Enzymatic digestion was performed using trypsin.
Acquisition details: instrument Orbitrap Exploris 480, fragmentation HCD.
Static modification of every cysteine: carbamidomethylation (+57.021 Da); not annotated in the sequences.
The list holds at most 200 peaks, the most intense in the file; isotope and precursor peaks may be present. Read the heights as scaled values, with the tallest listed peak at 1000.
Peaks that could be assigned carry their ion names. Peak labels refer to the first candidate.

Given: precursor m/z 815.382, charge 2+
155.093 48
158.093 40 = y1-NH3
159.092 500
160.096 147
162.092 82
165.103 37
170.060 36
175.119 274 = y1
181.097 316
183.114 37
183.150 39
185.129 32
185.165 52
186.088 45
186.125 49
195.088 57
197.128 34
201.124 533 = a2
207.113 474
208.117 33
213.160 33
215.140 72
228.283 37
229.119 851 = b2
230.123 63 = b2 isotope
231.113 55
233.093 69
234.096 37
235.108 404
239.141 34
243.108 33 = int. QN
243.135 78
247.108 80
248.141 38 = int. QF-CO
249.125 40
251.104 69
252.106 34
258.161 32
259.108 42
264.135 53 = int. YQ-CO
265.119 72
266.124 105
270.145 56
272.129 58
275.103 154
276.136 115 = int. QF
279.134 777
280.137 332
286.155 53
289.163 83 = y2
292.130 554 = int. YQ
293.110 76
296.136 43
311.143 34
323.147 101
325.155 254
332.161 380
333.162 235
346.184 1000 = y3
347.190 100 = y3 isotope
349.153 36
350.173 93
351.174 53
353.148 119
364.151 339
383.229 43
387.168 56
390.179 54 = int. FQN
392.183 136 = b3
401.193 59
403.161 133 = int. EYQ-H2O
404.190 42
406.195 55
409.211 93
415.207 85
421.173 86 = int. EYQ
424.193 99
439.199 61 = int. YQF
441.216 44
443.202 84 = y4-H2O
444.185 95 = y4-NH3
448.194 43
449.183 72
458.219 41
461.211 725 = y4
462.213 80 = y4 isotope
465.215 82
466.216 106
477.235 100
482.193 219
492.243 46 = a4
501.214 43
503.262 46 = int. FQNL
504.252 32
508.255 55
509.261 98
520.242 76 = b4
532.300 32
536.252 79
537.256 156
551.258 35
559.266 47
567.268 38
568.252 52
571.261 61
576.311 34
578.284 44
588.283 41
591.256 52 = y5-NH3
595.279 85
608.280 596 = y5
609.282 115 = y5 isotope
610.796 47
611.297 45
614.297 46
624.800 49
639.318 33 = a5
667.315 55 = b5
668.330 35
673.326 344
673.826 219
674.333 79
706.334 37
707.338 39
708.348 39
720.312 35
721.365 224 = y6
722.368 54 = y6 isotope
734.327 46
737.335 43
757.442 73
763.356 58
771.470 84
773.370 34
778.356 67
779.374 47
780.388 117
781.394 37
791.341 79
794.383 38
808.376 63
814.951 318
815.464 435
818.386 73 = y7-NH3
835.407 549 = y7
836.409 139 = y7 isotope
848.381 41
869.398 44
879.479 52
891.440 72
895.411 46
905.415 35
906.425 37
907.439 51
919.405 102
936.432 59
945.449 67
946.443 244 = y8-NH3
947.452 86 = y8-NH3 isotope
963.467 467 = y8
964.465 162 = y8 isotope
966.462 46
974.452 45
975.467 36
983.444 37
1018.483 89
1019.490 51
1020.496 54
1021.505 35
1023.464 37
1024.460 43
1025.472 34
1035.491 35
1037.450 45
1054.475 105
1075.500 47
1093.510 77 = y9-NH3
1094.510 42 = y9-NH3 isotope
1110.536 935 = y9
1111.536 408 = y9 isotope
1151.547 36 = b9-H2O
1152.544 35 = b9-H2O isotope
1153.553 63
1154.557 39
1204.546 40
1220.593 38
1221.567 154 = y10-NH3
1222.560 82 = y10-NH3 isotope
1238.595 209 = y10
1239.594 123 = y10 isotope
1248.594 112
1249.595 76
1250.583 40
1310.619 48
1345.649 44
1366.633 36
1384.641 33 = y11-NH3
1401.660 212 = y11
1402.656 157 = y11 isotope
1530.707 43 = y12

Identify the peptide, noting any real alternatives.
VEYQFQNLFN[Deamidated]GNR - 0.90

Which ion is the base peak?
For m/z 346.184, the assignment is y3: the last 3 residues (GNR), charge 1+.

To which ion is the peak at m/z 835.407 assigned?
m/z 835.407 represents y7, namely the last 7 residues (NLFNGNR), charge 1+.

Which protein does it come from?
Uncharacterized protein (e96h0303, Q402D2), residues 172 to 184.